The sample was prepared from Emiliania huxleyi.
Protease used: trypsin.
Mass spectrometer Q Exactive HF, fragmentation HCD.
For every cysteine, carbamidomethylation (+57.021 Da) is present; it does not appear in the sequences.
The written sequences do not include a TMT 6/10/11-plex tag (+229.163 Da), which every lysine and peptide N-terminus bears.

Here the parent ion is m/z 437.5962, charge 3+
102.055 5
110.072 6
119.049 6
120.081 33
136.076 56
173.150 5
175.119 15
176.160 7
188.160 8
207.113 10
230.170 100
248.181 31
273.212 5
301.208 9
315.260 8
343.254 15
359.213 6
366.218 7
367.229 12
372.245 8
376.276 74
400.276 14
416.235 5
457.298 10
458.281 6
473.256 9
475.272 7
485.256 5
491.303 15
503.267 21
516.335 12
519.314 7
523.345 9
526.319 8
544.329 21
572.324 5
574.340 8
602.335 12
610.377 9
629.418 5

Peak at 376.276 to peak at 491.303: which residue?
With a residue mass of 115.027, aspartate (D) matches the gap of 115.027.

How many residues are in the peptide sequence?
8 residues.

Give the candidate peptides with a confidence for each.
IGGSIYDK (0.99)

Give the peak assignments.
mz,ion
136.076,Y immonium
230.170,intact tag
315.260,a1
343.254,b1
376.276,y1
400.276,b2
457.298,b3
491.303,y2
516.335,a4
526.319,b4-H2O
544.329,b4

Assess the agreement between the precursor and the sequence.
The mass error is +1.5 ppm, as the calculated m/z is 437.5955.

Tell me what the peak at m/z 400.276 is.
m/z: 400.276 | Ion: b2 | Description: the first 2 residues (IG), charge 1+

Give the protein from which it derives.
Phosphoglycerate kinase (EMIHUDRAFT_442739, R1F8J4), residues 256 to 263; it is shared, with other genes numbering 1.